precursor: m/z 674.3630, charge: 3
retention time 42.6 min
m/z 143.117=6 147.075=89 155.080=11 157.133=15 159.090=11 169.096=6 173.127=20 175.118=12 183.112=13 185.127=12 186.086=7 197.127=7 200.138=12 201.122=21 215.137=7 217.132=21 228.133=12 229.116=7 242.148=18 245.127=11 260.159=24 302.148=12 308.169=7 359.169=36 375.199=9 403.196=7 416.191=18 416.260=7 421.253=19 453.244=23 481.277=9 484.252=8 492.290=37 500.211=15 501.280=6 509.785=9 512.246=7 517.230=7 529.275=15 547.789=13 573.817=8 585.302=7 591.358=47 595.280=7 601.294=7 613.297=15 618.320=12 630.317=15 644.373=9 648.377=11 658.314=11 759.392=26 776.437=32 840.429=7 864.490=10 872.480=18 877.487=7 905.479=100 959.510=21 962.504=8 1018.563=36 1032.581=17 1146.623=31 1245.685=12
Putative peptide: AIVHAVGQELQVTGPFNLQ (prob. 99%)
Monoisotopic mass: 2020.0742 Da; Error: -3.5 ppm; Cleavages seen: 13 of 18; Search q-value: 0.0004; Species: Homo sapiens; Cleavage: one end was not made by the enzyme; Order not fixed by the main ion series: A1-I2, V3-H4, T13-G14, P15-N17
Ion assignments:
m/z 143.117=6 [?] 147.075=89 [y1] 155.080=11 [GP internal] 157.133=15 [a2] 159.090=11 [?] 169.096=6 [?] 173.127=20 [VT-CO internal] 175.118=12 [?] 183.112=13 [VT-H2O internal] 185.127=12 [b2] 186.086=7 [GQ internal] 197.127=7 [?] 200.138=12 [QV-CO internal] 201.122=21 [VT internal] 215.137=7 [?] 217.132=21 [PF-CO internal] 228.133=12 [QV internal] 229.116=7 [?] 242.148=18 [y2-H2O] 245.127=11 [PF internal] 260.159=24 [y2] 302.148=12 [GPF internal] 308.169=7 [VHA internal] 359.169=36 [PFN internal] 375.199=9 [FNL internal] 403.196=7 [TGPF internal] 416.191=18 [GPFN internal] 416.260=7 [?] 421.253=19 [b4] 453.244=23 [b9^2+] 481.277=9 [?] 484.252=8 [?] 492.290=37 [b5] 500.211=15 [?] 501.280=6 [?] 509.785=9 [b10^2+] 512.246=7 [?] 517.230=7 [?] 529.275=15 [?] 547.789=13 [?] 573.817=8 [b11^2+] 585.302=7 [?] 591.358=47 [b6] 595.280=7 [?] 601.294=7 [y5-NH3] 613.297=15 [?] 618.320=12 [y5] 630.317=15 [?] 644.373=9 [?] 648.377=11 [b7] 658.314=11 [y6-NH3] 759.392=26 [?] 776.437=32 [b8] 840.429=7 [?] 864.490=10 [?] 872.480=18 [?] 877.487=7 [a9] 905.479=100 [b9] 959.510=21 [?] 962.504=8 [?] 1018.563=36 [b10] 1032.581=17 [?] 1146.623=31 [b11] 1245.685=12 [b12]

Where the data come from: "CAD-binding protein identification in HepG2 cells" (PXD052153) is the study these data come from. The sample originates from Homo sapiens. The sample: strain: HepG2; material: cell lysate; genotype: stable expression of FLAG-tagged CAD; treatment: pull-down with bait FLAG-CAD; extract: anti-FLAG M2 affinity purification, on-bead tryptic digest. The digestion used trypsin. How were the spectra acquired? On Q Exactive, using HCD.